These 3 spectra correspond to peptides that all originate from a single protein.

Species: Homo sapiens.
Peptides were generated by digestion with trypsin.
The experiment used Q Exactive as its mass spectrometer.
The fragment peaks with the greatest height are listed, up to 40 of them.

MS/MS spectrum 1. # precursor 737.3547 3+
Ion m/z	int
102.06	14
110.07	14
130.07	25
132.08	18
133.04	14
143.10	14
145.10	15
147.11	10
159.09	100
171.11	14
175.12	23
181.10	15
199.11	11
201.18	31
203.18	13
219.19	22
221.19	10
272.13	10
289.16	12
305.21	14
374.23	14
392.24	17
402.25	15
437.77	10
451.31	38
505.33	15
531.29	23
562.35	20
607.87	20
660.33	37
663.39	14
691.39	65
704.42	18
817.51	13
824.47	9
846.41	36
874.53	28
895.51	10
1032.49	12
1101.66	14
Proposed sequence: [iTRAQ8plex]-SLGEPTEC[Carbamidomethyl]WWEEINR, probability 0.99
Peak annotations:
| m/z | ion |
|---|---|
| 159.09 | imm W |
| 691.39 | b4+ |
| 660.33 | y5+ |
| 846.41 | y6+ |
| 175.12 | y1+ |
| 531.29 | y4+ |
| 562.35 | b3+ |
| 392.24 | b1+ |
| 181.10 | internal-PT-H2O |
| 402.25 | y3+ |
| 505.33 | b2+ |
| 171.11 | internal-LG |
| 663.39 | a4+ |
| 102.06 | imm E |
| 133.04 | imm C(cam) |
| 1032.49 | y7+ |
| 289.16 | y2+ |
| 199.11 | internal-PT |
| 272.13 | y2-NH3+ |

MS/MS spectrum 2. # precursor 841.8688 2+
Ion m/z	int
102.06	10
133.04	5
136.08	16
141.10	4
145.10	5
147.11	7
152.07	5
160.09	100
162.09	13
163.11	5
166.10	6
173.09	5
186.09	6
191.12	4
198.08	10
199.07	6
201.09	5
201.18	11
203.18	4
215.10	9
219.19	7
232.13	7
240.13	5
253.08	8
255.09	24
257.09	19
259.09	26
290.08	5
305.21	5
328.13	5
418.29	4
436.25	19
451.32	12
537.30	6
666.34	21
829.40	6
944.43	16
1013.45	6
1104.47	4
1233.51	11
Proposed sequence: [iTRAQ8plex]-MTEYDC[Carbamidomethyl]EFANV, probability 0.99
Peak annotations:
| m/z | ion |
|---|---|
| 666.34 | b3+ |
| 436.25 | b1+ |
| 944.43 | b5+ |
| 136.08 | imm Y |
| 1233.51 | b7+ |
| 102.06 | imm E |
| 215.10 | y2-NH3+ |
| 232.13 | y2+ |
| 829.40 | b4+ |
| 537.30 | b2+ |
| 305.21 | whole tag |
| 133.04 | imm C(cam) |
| 1104.47 | b6+ |

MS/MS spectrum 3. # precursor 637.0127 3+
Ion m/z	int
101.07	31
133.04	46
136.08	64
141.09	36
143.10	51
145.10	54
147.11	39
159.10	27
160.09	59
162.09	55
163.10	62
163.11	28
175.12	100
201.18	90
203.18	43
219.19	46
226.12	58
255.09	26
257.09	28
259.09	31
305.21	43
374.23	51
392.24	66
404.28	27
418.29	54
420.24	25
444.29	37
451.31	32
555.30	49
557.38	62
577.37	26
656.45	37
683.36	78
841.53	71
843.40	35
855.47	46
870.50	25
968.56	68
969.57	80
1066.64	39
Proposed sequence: [iTRAQ8plex]-SYQC[Carbamidomethyl]PQGQVIVAVR, probability 0.99
Peak annotations:
| m/z | ion |
|---|---|
| 175.12 | y1+ |
| 969.57 | y9+ |
| 683.36 | b3+ |
| 841.53 | y8+ |
| 392.24 | b1+ |
| 136.08 | imm Y |
| 557.38 | y5+ |
| 555.30 | b2+ |
| 133.04 | imm C(cam) |
| 1066.64 | y10+ |
| 656.45 | y6+ |
| 444.29 | y4+ |
| 843.40 | b4+ |
| 101.07 | imm Q |

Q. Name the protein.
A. Dermatopontin (DPT, Q07507).

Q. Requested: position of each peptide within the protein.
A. SYQCPQGQVIVAVR (47-60), SLGEPTECWWEEINR (83-97), MTEYDCEFANV (191-201).

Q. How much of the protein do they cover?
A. Residues covered: 40; residues in the protein: 201; coverage: 20%.